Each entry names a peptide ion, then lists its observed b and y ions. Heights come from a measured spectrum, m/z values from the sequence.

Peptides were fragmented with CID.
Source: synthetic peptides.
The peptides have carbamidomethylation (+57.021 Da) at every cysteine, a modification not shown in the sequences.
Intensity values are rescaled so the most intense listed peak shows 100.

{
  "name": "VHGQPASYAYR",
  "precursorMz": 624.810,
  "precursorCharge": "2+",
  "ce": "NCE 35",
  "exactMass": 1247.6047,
  "x": [237.135, 260.137, 294.156, 338.182, 339.172, 409.219, 414.206, 422.215, 456.222, 478.235, 519.267, 537.754, 572.283, 575.275, 590.305, 659.315, 677.337, 730.352, 827.405, 840.400, 911.437, 955.463, 1012.485, 1074.500, 1149.544],
  "height": [37, 1, 8, 1, 1, 2, 1, 30, 1, 1, 1, 1, 3, 46, 2, 4, 1, 2, 96, 2, 2, 11, 100, 2, 1],
  "annotation": ["b2", "b5 2+", "b3", "y2", "b7 2+", "y3", "y7 2+", "b4", "b9 2+", "y8 2+", "b5", "b10 2+", "y4", "y10 2+", "b6", "y5", "b7", "y6", "y7", "b8", "b9", "y8", "y9", "b10", "y10"]
}

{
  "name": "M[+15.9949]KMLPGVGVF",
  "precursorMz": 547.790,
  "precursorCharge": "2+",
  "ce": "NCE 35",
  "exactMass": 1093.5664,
  "x": [166.086, 265.155, 276.138, 309.161, 322.176, 387.206, 407.178, 415.717, 421.245, 465.251, 474.273, 478.266, 520.262, 575.319, 617.315, 688.403, 773.405, 819.443, 830.426, 929.495, 947.538],
  "height": [25, 3, 2, 4, 10, 4, 7, 7, 4, 100, 8, 8, 65, 47, 4, 7, 19, 2, 8, 29, 4],
  "annotation": ["y1", "y2", "b2", "b5 2+", "y3", "b7 2+", "b3", "b8 2+", "y4", "b9 2+", "y9 2+", "y5", "b4", "y6", "b5", "y7", "b7", "y8", "b8", "b9", "y9"]
}

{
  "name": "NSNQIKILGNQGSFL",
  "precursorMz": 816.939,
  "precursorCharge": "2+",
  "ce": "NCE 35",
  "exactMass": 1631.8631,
  "x": [279.170, 316.125, 366.202, 423.224, 444.184, 456.269, 551.282, 557.268, 595.351, 605.831, 634.341, 659.380, 665.325, 677.857, 685.363, 716.401, 722.347, 751.392, 759.917, 798.447, 835.431, 911.531, 948.515, 968.552, 1076.610, 1082.595, 1189.694, 1210.654, 1267.675, 1317.753, 1354.707, 1431.795, 1501.776, 1518.828],
  "height": [5, 2, 2, 5, 11, 1, 15, 27, 1, 3, 4, 6, 11, 16, 31, 10, 67, 29, 12, 54, 30, 100, 17, 15, 37, 15, 13, 16, 5, 6, 7, 1, 1, 1],
  "annotation": ["y2", "b3", "y3", "y4", "b4", "b8 2+", "y5", "b5", "y11 2+", "b11 2+", "b12 2+", "y12 2+", "y6", "b13 2+", "b6", "y13 2+", "y7", "b14 2+", "y14 2+", "b7", "y8", "b8", "y9", "b9", "y10", "b10", "y11", "b11", "b12", "y12", "b13", "y13", "b14", "y14"]
}

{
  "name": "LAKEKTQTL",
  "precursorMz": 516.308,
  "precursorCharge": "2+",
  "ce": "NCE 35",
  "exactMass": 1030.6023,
  "x": [185.128, 233.150, 285.684, 313.223, 336.208, 360.200, 361.208, 400.237, 424.248, 442.266, 450.761, 459.766, 462.256, 570.361, 590.351, 671.409, 719.393, 799.467, 847.488, 900.515, 918.525],
  "height": [7, 9, 1, 6, 1, 1, 2, 2, 100, 31, 34, 39, 6, 9, 15, 4, 37, 13, 20, 2, 4],
  "annotation": ["b2", "y2", "b5 2+", "b3", "b6 2+", "y6 2+", "y3", "b7 2+", "y7 2+", "b4", "b8 2+", "y8 2+", "y4", "b5", "y5", "b6", "y6", "b7", "y7", "b8", "y8"]
}

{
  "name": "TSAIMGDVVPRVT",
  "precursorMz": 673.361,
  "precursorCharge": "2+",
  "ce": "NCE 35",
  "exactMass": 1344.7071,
  "x": [219.134, 260.124, 373.208, 375.235, 393.229, 472.288, 487.260, 504.249, 543.802, 561.270, 564.298, 571.356, 579.321, 613.832, 622.837, 676.297, 775.365, 785.452, 842.473, 874.434, 971.487, 973.514, 1086.598, 1127.588, 1157.635, 1226.656, 1244.667],
  "height": [1, 2, 6, 2, 1, 100, 2, 8, 3, 2, 7, 24, 6, 16, 1, 1, 16, 7, 29, 61, 2, 22, 3, 2, 1, 1, 1],
  "annotation": ["y2", "b3", "b4", "y3", "y7 2+", "y4", "y9 2+", "b5", "y10 2+", "b6", "b11 2+", "y5", "y11 2+", "b12 2+", "y12 2+", "b7", "b8", "y7", "y8", "b9", "b10", "y9", "y10", "b11", "y11", "b12", "y12"]
}

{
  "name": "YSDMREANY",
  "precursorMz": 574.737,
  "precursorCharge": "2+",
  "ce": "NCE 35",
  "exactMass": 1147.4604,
  "x": [182.081, 251.103, 296.124, 327.139, 366.130, 367.161, 391.661, 392.176, 427.179, 449.690, 484.201, 493.206, 496.204, 497.170, 652.305, 653.271, 782.314, 783.345, 853.351, 898.372, 967.394, 985.404],
  "height": [20, 24, 36, 3, 13, 6, 1, 1, 4, 6, 97, 15, 22, 18, 22, 45, 27, 37, 94, 94, 100, 26],
  "annotation": ["y1", "b2", "y2", "b5 2+", "b3", "y3", "b6 2+", "y6 2+", "b7 2+", "y7 2+", "b8 2+", "y8 2+", "y4", "b4", "y5", "b5", "b6", "y6", "b7", "y7", "b8", "y8"]
}

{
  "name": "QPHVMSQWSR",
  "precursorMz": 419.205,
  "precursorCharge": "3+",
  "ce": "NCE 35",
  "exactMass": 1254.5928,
  "x": [175.119, 182.092, 224.619, 226.119, 231.627, 262.151, 297.147, 332.164, 340.663, 363.178, 397.684, 404.692, 447.219, 448.230, 462.246, 497.732, 515.748, 541.248, 564.274, 576.289, 593.286, 663.321, 680.318, 794.361, 808.377, 893.430],
  "height": [6, 1, 12, 1, 1, 21, 4, 37, 8, 2, 12, 15, 8, 100, 4, 3, 2, 2, 3, 35, 7, 32, 5, 4, 1, 1],
  "annotation": ["y1", "b3 2+", "y3 2+", "b2", "b4 2+", "y2", "b5 2+", "y5 2+", "b6 2+", "b3", "y6 2+", "b7 2+", "y7 2+", "y3", "b4", "b8 2+", "y8 2+", "b9 2+", "y9 2+", "y4", "b5", "y5", "b6", "y6", "b7", "y7"]
}

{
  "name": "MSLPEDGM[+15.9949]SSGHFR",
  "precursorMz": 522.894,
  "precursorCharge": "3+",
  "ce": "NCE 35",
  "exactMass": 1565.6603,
  "x": [161.597, 175.119, 219.080, 230.127, 258.638, 302.154, 322.187, 332.164, 345.670, 419.187, 429.217, 447.698, 459.246, 505.211, 516.268, 558.259, 569.733, 603.300, 618.259, 623.247, 673.286, 674.801, 690.332, 718.317, 730.308, 837.367, 877.343, 894.389, 964.375, 1009.416, 1138.458, 1235.511],
  "height": [1, 1, 3, 1, 1, 1, 1, 4, 1, 1, 1, 2, 1, 2, 1, 1, 2, 1, 100, 1, 1, 23, 1, 30, 1, 1, 1, 1, 1, 1, 1, 1],
  "annotation": ["y2 2+", "y1", "b2", "y3 2+", "y4 2+", "y5 2+", "y2", "b3", "y6 2+", "y7 2+", "b4", "y8 2+", "y3", "y9 2+", "y4", "b5", "y10 2+", "y5", "y11 2+", "b12 2+", "b6", "y12 2+", "y6", "y13 2+", "b7", "y7", "b8", "y8", "b9", "y9", "y10", "y11"]
}

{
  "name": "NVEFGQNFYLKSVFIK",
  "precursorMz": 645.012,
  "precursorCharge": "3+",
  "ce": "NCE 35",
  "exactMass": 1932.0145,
  "x": [204.136, 214.119, 253.670, 260.197, 297.186, 343.161, 361.234, 407.265, 417.776, 490.230, 499.308, 506.334, 547.251, 572.842, 593.366, 629.863, 675.310, 721.461, 763.886, 789.353, 834.545, 893.962, 909.993, 936.421, 997.608, 1099.484, 1144.677, 1212.568, 1258.719, 1443.799, 1590.868],
  "height": [1, 100, 1, 2, 1, 74, 3, 3, 3, 36, 9, 2, 8, 11, 16, 35, 3, 7, 2, 6, 5, 5, 7, 2, 2, 1, 4, 1, 1, 1, 1],
  "annotation": ["y3 2+", "b2", "y4 2+", "y2", "y5 2+", "b3", "y6 2+", "y3", "y7 2+", "b4", "y8 2+", "y4", "b5", "y9 2+", "y5", "y10 2+", "b6", "y6", "b13 2+", "b7", "y7", "b15 2+", "y15 2+", "b8", "y8", "b9", "y9", "b10", "y10", "y12", "y13"]
}

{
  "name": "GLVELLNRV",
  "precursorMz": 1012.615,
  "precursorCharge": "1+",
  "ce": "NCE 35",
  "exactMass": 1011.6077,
  "x": [388.230, 399.224, 501.314, 512.308, 614.398, 625.392, 739.435, 743.441, 842.509, 895.536, 955.594],
  "height": [3, 6, 2, 13, 100, 17, 6, 7, 5, 79, 1],
  "annotation": ["y3", "b4", "y4", "b5", "y5", "b6", "b7", "y6", "y7", "b8", "y8"]
}

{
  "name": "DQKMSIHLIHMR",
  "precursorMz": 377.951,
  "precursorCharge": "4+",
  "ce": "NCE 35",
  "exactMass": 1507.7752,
  "x": [148.411, 175.119, 186.106, 222.113, 244.093, 252.118, 269.487, 295.634, 306.159, 307.181, 318.501, 335.197, 336.192, 352.176, 401.882, 403.726, 420.705, 422.570, 443.218, 445.562, 460.268, 465.257, 477.247, 503.228, 503.784, 533.789, 556.302, 569.305, 590.260, 602.319, 633.352, 669.386, 703.344, 806.445],
  "height": [2, 36, 2, 12, 20, 3, 29, 2, 34, 12, 2, 24, 14, 8, 15, 100, 8, 74, 27, 9, 38, 13, 24, 9, 57, 5, 16, 13, 14, 3, 1, 12, 1, 1],
  "annotation": ["y3 3+", "y1", "y4 3+", "y3 2+", "b2", "b4 2+", "y6 3+", "b5 2+", "y2", "y7 3+", "b8 3+", "y5 2+", "y8 3+", "b6 2+", "b10 3+", "y6 2+", "b7 2+", "y10 3+", "y3", "b11 3+", "y7 2+", "y11 3+", "b8 2+", "b4", "y8 2+", "b9 2+", "y4", "y9 2+", "b5", "b10 2+", "y10 2+", "y5", "b6", "y6"]
}

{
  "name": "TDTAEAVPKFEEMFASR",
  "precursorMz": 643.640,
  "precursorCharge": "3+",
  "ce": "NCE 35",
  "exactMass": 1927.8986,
  "x": [217.082, 262.151, 306.152, 318.130, 333.188, 370.673, 389.167, 435.195, 457.235, 480.257, 508.729, 518.209, 572.776, 589.246, 595.290, 611.297, 621.303, 659.812, 670.837, 688.315, 706.356, 725.332, 740.340, 770.877, 785.368, 798.866, 806.395, 834.385, 856.919, 869.382, 877.901, 913.463, 914.433, 1016.451, 1060.531, 1144.546, 1189.573, 1241.598, 1318.616, 1340.667, 1449.657],
  "height": [8, 3, 1, 5, 7, 1, 4, 1, 1, 19, 2, 11, 3, 8, 4, 9, 100, 6, 34, 20, 82, 8, 8, 84, 3, 6, 50, 4, 100, 3, 1, 1, 5, 3, 1, 1, 2, 1, 1, 1, 1],
  "annotation": ["b2", "y2", "y5 2+", "b3", "y3", "y6 2+", "b4", "y7 2+", "b9 2+", "y4", "y8 2+", "b5", "y9 2+", "b6", "b11 2+", "y5", "y10 2+", "b12 2+", "y11 2+", "b7", "y12 2+", "b13 2+", "y6", "y13 2+", "b8", "b14 2+", "y14 2+", "b15 2+", "y15 2+", "y7", "b16 2+", "b9", "y16 2+", "y8", "b10", "y9", "b11", "y10", "b12", "y11", "b13"]
}